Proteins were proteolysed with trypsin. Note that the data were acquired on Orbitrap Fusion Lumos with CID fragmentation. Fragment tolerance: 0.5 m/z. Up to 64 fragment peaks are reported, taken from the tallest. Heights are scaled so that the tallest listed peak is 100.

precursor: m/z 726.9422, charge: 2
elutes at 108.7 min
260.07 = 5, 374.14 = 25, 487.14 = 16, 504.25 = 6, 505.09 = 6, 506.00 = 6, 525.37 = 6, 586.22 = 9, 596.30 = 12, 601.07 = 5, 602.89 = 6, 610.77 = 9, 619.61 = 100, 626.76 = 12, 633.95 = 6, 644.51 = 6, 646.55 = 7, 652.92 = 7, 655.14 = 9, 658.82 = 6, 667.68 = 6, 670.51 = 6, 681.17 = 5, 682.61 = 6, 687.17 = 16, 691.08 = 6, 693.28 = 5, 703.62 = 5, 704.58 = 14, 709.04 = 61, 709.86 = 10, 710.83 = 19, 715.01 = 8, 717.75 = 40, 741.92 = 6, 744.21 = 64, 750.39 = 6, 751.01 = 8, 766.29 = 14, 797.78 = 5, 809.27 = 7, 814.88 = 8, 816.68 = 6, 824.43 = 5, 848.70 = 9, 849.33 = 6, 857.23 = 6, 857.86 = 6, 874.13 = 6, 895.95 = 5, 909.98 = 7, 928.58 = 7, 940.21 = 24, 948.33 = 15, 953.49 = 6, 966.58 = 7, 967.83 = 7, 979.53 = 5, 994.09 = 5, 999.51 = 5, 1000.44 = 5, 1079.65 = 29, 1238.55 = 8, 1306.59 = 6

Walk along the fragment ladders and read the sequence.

In neutral form, the 2+ precursor at m/z 726.9422 has a mass of 1451.870 Da.

y ions in order from the C-terminus, measured from water plus a proton (19.018):
y2 260.07: +241.05 = perhaps K/Q + L/I (order unknown)
y3 374.14: +114.07 = N
y4 487.14: +113.00 = L/I
y5 586.22: +99.08 = V
y6 687.17: +100.95 = T
y7 744.21: +57.04 = G
y9 928.58: +184.37 = perhaps A + L/I, or P + S (order unknown)
y10 999.51: +70.93 = A
y? 1238.55: +239.04 = a gap that this step does not resolve
Step from the final y ion to the whole peptide (MH+): 214.33 = perhaps D + V, or L/I + T (order unknown)

From the N-terminus, the b series, with one proton (1.007) as its origin:
b? 596.30: +595.29 = a gap that this step does not resolve
b? 709.04: +112.74 = L/I
b? 766.29: +57.25 = G
b? 966.58: +200.29 = perhaps A + E, or L/I + S, or T + V (order unknown)
b? 1079.65: +113.07 = L/I
b? 1306.59: +226.94 = perhaps A + R, or K/Q + V, or L/I + N (order unknown)
From the end of the b ladder to the whole peptide (MH+, less water): 128.28 = K/Q

Joining the ladders at b 596.30 and y 928.58: 71.00 = A
Joining the ladders at b 1306.59 and y 260.07: 112.78 = L/I

Result: [214.33 Da][239.04 Da]AALGTVLNL(K/Q), incomplete where a mass is shown. L stands for leucine or isoleucine, which have the same mass.

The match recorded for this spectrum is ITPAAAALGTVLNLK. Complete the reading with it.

IT accounts for the 214.33 gap (calc. 214.132).
PAA accounts for the 239.04 gap (calc. 239.127).
The peptide's calculated mass is 1451.871 Da.

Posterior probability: 0.99
Fragment assignments: y2 = 260.07 | y3 = 374.14 | y4 = 487.14 | y5 = 586.22 | b7 = 596.30 | y13-H2O^2+ = 610.77 | y13^2+ = 619.61 | y6 = 687.17 | b8 = 709.04 | b8 13C = 709.86 | precursor-H2O^2+ = 717.75 | y7 = 744.21 | b9 = 766.29 | b10-H2O = 849.33 | y9 = 928.58 | b11-H2O = 948.33 | b11 = 966.58 | y10 = 999.51 | b12 = 1079.65 | y13 = 1238.55 | b14 = 1306.59